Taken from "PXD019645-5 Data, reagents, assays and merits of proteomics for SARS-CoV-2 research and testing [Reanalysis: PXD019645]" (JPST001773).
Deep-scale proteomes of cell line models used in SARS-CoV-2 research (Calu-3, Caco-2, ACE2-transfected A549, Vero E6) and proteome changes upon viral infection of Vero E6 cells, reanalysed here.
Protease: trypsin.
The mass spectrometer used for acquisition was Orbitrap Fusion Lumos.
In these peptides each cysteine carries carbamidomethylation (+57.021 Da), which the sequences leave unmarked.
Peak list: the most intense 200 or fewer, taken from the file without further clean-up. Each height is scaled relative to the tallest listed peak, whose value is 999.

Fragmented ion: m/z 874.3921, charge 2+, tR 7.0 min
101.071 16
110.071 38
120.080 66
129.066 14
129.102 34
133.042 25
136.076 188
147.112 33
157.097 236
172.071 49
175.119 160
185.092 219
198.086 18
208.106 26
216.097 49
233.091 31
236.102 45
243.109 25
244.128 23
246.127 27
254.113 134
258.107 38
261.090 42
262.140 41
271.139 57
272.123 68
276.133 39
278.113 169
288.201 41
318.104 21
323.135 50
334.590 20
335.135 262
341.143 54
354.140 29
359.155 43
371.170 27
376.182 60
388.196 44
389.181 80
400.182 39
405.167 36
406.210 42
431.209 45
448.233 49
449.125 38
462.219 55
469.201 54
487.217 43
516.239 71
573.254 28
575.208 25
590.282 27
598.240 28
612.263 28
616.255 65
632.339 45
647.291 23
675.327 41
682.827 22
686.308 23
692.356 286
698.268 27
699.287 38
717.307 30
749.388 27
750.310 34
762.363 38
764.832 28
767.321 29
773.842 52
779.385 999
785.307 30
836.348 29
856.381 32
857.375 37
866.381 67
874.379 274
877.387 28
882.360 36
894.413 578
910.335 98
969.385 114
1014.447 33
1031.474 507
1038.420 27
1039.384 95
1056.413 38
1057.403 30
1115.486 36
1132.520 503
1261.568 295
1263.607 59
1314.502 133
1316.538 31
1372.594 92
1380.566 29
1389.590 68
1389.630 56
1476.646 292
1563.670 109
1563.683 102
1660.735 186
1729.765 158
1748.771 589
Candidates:
1. SPSSQETHDSPFCLR [0.99]
Modifications: only the fixed ones
Chemical formula: C72H110N22O27S
Calculated monoisotopic mass: 1746.7631 Da
Mass error: +3.7 ppm
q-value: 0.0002
Observed mass: 1746.770 Da
Residues whose order the peaks leave open: P11-F12
Matched peaks: y1 = 175.119, y2 = 288.201, y3 = 448.233, y5 = 692.356, y6 = 779.385, y7 = 894.413, y8 = 1031.474, y8++ = 516.239, y9 = 1132.520, y10 = 1261.568, y11 = 1389.630, y12 = 1476.646, y13 = 1563.683, y14 = 1660.735, b2 = 185.092, b3 = 272.123, b4 = 359.155, b5 = 487.217, b6 = 616.255, b7 = 717.307, b9 = 969.385, b10 = 1056.413, y3-NH3 = 431.209, y5-NH3 = 675.327, y6-NH3 = 762.363, y7-NH3 = 877.387, y8-NH3 = 1014.447, y9-NH3 = 1115.486, y11-NH3 = 1372.594, y11-H2O++ = 686.308, y13-NH3++ = 773.842, b3-H2O = 254.113, b4-H2O = 341.143, b5-H2O = 469.201, b6-H2O = 598.240, b7-H2O = 699.287, b8-H2O = 836.348, b10-H2O = 1038.420, b10-NH3 = 1039.384, a2 = 157.097, a3 = 244.128, int(SQ-H2O) = 198.086, int(SQ) = 216.097, int(QE) = 258.107, int(THD) = 354.140, int(PSSQ) = 400.182, imm(Q) = 101.071, imm(H) = 110.071, imm(F) = 120.080, imm(C(cam)) = 133.042